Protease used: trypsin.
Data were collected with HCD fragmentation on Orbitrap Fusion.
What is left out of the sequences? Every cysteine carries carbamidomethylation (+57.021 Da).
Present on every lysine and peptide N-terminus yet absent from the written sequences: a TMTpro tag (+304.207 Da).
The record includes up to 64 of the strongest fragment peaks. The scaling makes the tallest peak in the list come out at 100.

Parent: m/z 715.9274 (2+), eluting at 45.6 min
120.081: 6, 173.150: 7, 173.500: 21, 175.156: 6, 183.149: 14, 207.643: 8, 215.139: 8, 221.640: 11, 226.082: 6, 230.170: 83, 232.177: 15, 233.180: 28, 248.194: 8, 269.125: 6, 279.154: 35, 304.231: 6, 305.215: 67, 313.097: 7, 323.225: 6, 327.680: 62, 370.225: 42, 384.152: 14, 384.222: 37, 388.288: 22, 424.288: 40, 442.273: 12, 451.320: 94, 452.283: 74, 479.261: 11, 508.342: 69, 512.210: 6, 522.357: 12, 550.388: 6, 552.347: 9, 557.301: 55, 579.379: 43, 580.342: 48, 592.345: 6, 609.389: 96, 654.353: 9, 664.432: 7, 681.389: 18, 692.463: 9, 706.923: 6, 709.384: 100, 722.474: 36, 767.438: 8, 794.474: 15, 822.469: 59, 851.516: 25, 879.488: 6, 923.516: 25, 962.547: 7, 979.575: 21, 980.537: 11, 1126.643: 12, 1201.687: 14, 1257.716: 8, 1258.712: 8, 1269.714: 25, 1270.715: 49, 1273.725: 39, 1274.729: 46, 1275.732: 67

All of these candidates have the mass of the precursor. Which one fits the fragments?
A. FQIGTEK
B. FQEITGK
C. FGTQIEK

Option B. b and y ions that find a matching peak: 6 for A, 12 for B and 4 for C.

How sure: 99%
Assignments: immonium F = 120.081, int(IT) = 215.139, intact tag = 305.215, a1 = 424.288, y1 = 451.320, b1 = 452.283, y2 = 508.342, a2 = 552.347, b2 = 580.342, y3 = 609.389, a3 = 681.389, p-H2O 2+ = 706.923, b3 = 709.384, y4 = 722.474, a4 = 794.474, b4 = 822.469, y5 = 851.516, b5 = 923.516, y6-NH3 = 962.547, y6 = 979.575, b6 = 980.537